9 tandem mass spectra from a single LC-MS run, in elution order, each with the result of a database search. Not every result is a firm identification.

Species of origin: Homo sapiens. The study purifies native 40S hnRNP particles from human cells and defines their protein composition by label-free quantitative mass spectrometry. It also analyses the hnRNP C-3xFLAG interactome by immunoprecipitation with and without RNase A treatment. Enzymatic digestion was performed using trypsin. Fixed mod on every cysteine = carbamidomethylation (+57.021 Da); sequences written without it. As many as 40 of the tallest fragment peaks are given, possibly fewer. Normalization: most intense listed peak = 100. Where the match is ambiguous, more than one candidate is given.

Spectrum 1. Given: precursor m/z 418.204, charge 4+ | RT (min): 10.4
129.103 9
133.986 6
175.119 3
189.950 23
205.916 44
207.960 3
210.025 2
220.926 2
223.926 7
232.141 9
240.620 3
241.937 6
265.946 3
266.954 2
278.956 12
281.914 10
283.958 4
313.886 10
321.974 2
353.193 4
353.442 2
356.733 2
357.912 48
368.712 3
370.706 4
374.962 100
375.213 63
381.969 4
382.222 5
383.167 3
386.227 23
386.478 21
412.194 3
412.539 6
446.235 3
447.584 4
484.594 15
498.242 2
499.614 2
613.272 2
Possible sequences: {"[+42.0106]-FLISSSVHGSDEHGR": "high"}
Formula: C71H108N22O25
Measured neutral mass: 1668.787 Da
Fragment matches:
ion	m/z
y2	232.14
y4-H2O++	240.62
y1	175.12
y5	613.27
y4	498.24

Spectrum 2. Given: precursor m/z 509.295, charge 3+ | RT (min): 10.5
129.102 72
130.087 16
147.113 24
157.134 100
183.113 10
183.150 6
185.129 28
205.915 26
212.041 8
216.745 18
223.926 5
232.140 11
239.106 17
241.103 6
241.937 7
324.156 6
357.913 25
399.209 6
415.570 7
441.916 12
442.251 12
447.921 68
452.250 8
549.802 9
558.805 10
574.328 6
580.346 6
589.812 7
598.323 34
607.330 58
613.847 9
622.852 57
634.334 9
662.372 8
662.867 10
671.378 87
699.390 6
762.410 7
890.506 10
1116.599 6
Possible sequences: {"ALPPEKKQNTGSKK": "high"}
Formula: C66H116N20O21
Measured neutral mass: 1524.863 Da
Fragment matches:
ion	m/z
a2	157.13
y12++	671.38
y1-H2O	129.10
y12+++	447.92
y11++	622.85
b2	185.13
y1	147.11
y1-NH3	130.09
y8	890.51
y12-NH3++	662.87
y11-H2O++	613.85
y12-H2O++	662.37
int. PPEK	452.25
y11+++	415.57
y7	762.41
y10++	574.33
int. PPEKK	580.35
int. PPE	324.16

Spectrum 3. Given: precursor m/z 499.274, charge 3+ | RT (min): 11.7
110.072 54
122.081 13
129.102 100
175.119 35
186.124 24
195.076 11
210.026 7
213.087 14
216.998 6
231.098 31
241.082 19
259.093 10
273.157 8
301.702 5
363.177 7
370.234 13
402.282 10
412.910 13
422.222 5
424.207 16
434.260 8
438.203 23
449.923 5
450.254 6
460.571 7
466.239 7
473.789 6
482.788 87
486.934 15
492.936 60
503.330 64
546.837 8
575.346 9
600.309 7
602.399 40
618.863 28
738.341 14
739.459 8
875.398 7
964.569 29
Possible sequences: no confident match
Measured neutral mass: 1494.800 Da

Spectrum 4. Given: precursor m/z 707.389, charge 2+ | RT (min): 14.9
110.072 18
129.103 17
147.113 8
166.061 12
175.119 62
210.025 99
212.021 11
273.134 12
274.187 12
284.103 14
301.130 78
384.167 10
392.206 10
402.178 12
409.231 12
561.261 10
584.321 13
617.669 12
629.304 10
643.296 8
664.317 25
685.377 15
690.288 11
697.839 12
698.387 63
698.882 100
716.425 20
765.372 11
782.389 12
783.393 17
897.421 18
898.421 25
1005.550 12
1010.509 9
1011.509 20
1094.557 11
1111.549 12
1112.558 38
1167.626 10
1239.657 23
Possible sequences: {"QTPSRQPPLPHR": "high"}
Formula: C61H100N22O17
Measured neutral mass: 1412.763 Da
Fragment matches:
ion	m/z
p-NH3++	698.88
p-H2O++	698.39
y1	175.12
b11	1239.66
y6	716.43
imm(H)	110.07
y10-NH3++	584.32
b9	1005.55
y3	409.23
y3-NH3	392.21

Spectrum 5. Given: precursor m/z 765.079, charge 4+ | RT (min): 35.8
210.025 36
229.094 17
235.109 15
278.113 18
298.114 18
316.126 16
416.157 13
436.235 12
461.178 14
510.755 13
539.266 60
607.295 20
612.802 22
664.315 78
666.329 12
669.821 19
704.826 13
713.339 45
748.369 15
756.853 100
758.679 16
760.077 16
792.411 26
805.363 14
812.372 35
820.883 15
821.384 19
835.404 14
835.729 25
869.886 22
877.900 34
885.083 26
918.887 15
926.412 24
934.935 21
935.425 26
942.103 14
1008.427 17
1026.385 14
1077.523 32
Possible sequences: no peptide assigned
Measured neutral mass: 3056.287 Da

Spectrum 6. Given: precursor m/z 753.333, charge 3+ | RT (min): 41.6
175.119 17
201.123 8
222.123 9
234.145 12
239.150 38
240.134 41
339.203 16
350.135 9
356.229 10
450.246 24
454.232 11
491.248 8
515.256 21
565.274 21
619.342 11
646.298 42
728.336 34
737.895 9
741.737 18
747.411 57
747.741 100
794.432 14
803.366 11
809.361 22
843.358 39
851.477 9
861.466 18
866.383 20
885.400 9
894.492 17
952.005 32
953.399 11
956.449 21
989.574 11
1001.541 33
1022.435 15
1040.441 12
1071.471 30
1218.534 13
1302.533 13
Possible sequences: {"RSAAEMYGSSFDLDYDFQR": "very high"}
Formula: C98H140N26O34S
Measured neutral mass: 2256.977 Da
Fragment matches:
ion	m/z
b6	646.30
y6	843.36
y5	728.34
y8	1071.47
y3	450.25
b7	809.36
y7	956.45
y4	565.27
b5	515.26
b8	866.38
y1	175.12
b10-H2O	1022.44
y9	1218.53
b12	1302.53
b10	1040.44
int. SFD	350.14
Further peaks fit a co-eluting peptide: QKVDSLLENLEKIEKEQSK/3 at m/z 753.41, with y2 234.15, b3 356.23, y4 491.25, y5 619.34, y7 861.47

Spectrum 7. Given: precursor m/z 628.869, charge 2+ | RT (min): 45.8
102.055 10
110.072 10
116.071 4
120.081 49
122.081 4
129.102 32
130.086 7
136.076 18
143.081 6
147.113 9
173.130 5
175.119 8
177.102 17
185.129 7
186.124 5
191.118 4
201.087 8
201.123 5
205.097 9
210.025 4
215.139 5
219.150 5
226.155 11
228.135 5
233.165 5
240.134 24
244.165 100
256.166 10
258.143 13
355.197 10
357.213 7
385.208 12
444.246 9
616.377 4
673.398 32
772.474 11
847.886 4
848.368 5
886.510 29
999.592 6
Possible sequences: {"KEVQVIEKQR": "high"}
Formula: C54H97N17O17
Measured neutral mass: 1255.723 Da
Fragment matches:
ion	m/z
y5	673.40
b2-H2O	240.13
b2	258.14
y6	772.47
imm(E)	102.06
y1	175.12
b3	357.21
y8	999.59

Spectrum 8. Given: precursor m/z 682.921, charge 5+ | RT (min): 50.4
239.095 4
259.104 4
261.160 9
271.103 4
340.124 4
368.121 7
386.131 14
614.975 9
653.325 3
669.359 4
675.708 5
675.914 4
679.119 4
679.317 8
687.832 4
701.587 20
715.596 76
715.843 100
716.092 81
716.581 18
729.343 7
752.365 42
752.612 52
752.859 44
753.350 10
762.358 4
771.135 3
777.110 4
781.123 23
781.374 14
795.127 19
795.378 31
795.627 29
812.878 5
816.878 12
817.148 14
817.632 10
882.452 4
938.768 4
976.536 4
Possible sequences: no confident match
Measured neutral mass: 3409.569 Da

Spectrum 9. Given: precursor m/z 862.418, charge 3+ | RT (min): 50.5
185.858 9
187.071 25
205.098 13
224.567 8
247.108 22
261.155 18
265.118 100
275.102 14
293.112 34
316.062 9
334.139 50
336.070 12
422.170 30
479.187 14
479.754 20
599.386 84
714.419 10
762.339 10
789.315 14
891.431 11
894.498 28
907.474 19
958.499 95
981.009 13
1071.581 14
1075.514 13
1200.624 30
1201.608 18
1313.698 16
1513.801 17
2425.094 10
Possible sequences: {"EYFGEFGEIEAIELPM[+15.9949]DPKLNK": "high"}
Formula: C118H177N25O38S
Measured neutral mass: 2584.232 Da
Fragment matches:
ion	m/z
a2	265.12
y8	958.50
y5	599.39
int. FGE	334.14
b2	293.11
b3-H2O	422.17
y10	1200.62
y8-CH4SO	894.50
int. GE	187.07
y8++	479.75
y2	261.16
y13	1513.80
y11	1313.70
b2-H2O	275.10
y9	1071.58
b4-H2O	479.19
int. FG	205.10
y6	714.42